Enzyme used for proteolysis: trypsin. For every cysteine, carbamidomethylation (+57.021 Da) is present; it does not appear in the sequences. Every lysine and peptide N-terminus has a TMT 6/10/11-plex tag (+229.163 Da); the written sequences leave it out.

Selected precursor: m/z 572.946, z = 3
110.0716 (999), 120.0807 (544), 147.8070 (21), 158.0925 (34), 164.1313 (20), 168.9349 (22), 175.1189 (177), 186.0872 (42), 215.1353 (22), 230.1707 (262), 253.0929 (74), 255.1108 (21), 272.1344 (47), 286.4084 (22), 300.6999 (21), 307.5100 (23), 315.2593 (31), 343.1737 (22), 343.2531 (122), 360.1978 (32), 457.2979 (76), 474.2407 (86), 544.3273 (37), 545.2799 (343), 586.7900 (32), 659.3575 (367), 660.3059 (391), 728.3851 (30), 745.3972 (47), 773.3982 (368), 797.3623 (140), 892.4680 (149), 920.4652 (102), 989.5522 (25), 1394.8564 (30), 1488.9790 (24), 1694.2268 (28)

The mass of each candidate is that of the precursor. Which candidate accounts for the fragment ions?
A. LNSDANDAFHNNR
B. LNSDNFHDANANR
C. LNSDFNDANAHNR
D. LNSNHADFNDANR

Candidate B: LNSDNFHDANANR. Series b and y, matched ions: 5 for A, 12 for B, 7 for C and 5 for D.

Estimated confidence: 99%
Labelled peaks: 110.0716 (immonium H); 120.0807 (immonium F); 158.0925 (y1-NH3); 175.1189 (y1); 186.0872 (int. AN); 230.1707 (intact tag); 253.0929 (int. HD); 272.1344 (y2-NH3); 315.2593 (a1); 343.1737 (y3-NH3); 343.2531 (b1); 360.1978 (y3); 457.2979 (b2); 474.2407 (y4); 544.3273 (b3); 545.2799 (y5); 659.3575 (b4); 660.3059 (y6); 773.3982 (b5); 797.3623 (y7); 892.4680 (a6); 920.4652 (b6)